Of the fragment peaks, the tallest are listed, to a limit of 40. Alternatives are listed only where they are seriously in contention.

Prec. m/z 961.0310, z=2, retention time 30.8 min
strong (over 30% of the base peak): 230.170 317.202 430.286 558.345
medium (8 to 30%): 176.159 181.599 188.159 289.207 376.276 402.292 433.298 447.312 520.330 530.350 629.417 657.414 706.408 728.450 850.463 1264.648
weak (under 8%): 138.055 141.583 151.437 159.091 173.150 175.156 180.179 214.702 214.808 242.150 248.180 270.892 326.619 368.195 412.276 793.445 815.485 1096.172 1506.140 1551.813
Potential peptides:
1. [+229.1629]-SLQVASQQGSWSGK[+229.1629] (very strong)
Modified residues: a TMT 6/10/11-plex tag on the N-terminus and a TMT 6/10/11-plex tag on K14; Molecular formula: C78[13C]8H139N21[15N]2O26; Share of listed intensity explained: 83%; Bond coverage: 12 of 13; Observed mass: 1920.047 Da
Interpreted peaks:
230.170	cleaved tag
558.345	b(3)
317.202	b(1)
430.286	b(2)
433.298	y(2)
657.414	b(4)
402.292	a(2)
520.330	y(3)
530.350	a(3)
728.450	b(5)
289.207	a(1)
376.276	y(1)
850.463	y(6)
706.408	y(4)
629.417	a(4)
1264.648	y(10)
815.485	b(6)
412.276	b(2)-H2O
159.091	W immonium
793.445	y(5)
242.150	int LQ

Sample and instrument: The sample was sourced from Rattus norvegicus. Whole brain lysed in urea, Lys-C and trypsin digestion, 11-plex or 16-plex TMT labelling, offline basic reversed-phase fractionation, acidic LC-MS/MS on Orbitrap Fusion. Recorded for this sample: material: whole brain. For digestion, trypsin was used. Data were collected with HCD fragmentation on Orbitrap Fusion.